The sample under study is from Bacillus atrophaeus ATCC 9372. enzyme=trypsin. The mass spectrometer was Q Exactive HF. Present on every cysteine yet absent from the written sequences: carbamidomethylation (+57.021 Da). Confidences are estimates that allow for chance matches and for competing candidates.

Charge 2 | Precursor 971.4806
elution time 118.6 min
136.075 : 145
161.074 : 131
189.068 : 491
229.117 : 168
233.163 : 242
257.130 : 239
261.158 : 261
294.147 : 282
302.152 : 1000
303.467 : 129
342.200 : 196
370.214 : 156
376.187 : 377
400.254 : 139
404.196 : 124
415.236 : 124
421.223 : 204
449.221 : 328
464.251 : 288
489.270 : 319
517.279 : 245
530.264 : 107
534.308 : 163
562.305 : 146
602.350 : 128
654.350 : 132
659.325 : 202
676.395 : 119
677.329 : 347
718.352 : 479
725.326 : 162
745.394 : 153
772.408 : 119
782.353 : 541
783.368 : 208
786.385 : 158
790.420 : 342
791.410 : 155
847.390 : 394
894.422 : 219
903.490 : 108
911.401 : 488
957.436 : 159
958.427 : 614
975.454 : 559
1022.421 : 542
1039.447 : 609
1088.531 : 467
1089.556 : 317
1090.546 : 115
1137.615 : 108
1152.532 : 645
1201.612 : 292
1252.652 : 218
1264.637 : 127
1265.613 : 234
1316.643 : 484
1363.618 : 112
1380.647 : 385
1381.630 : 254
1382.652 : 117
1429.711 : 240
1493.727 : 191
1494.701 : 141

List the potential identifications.
GMLFLDLIQEGNM[Oxidation]GLM[Oxidation]K (confident)

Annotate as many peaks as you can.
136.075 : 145 n/a
161.074 : 131 a(2)
189.068 : 491 b(2)
229.117 : 168 int(LD)
233.163 : 242 int(LF-CO)
257.130 : 239 n/a
261.158 : 261 int(LF)
294.147 : 282 y(2)
302.152 : 1000 b(3)
303.467 : 129 n/a
342.200 : 196 int(LDL)
370.214 : 156 n/a
376.187 : 377 int(FLD)
400.254 : 139 y(4)-CH4SO
404.196 : 124 n/a
415.236 : 124 n/a
421.223 : 204 a(4)
449.221 : 328 b(4)
464.251 : 288 y(4)
489.270 : 319 int(LFLD)
517.279 : 245 n/a
530.264 : 107 n/a
534.308 : 163 a(5)
562.305 : 146 b(5)
602.350 : 128 n/a
654.350 : 132 n/a
659.325 : 202 b(6)-H2O
676.395 : 119 n/a
677.329 : 347 b(6)
718.352 : 479 y(7)-CH4SO
725.326 : 162 y(6)
745.394 : 153 n/a
772.408 : 119 b(7)-H2O
782.353 : 541 y(7)
783.368 : 208 n/a
786.385 : 158 n/a
790.420 : 342 b(7)
791.410 : 155 n/a
847.390 : 394 y(8)-CH4SO
894.422 : 219 n/a
903.490 : 108 b(8)
911.401 : 488 y(8)
957.436 : 159 n/a
958.427 : 614 n/a
975.454 : 559 y(9)-CH4SO
1022.421 : 542 y(9)-NH3
1039.447 : 609 y(9)
1088.531 : 467 y(10)-CH4SO
1089.556 : 317 n/a
1090.546 : 115 n/a
1137.615 : 108 n/a
1152.532 : 645 y(10)
1201.612 : 292 y(11)-CH4SO
1252.652 : 218 n/a
1264.637 : 127 n/a
1265.613 : 234 y(11)
1316.643 : 484 y(12)-CH4SO
1363.618 : 112 y(12)-NH3
1380.647 : 385 y(12)
1381.630 : 254 n/a
1382.652 : 117 n/a
1429.711 : 240 n/a
1493.727 : 191 y(13)
1494.701 : 141 n/a

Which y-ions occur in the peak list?
y2, y4, y6, y7, y8, y9, y10, y11, y12 and y13.